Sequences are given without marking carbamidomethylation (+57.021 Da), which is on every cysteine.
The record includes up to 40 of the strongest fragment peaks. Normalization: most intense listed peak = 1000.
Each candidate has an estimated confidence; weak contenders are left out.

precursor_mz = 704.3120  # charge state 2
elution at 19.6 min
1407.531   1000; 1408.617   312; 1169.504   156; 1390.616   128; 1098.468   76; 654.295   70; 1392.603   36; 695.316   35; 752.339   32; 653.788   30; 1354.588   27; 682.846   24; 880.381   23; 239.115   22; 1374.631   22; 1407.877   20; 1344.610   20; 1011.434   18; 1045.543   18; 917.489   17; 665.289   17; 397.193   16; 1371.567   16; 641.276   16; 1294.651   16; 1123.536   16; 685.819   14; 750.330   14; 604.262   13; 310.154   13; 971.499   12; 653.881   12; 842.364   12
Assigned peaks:
752.339: y5
1011.434: y7 +MQ
1098.468: y8 +S
1169.504: y9 +A
653.788: y10(2+) +H
239.115: b2 +TH
310.154: b3 +A
842.364: b7
695.316: prec-H2O(2+)
Sequences that fit: {"THASMQWFEDR": "secure, 99%"}
Chemical formula: C61H86N18O19S
Monoisotopic mass: 1406.6037 Da
Intensity explained: 17%
Observed mass: 1406.609 Da
Order not fixed by the main ion series: M5-Q6, F8-R11

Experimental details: The sample was sourced from Phytophthora nicotianae. The digestion used trypsin. Spectra were acquired on timsTOF Pro.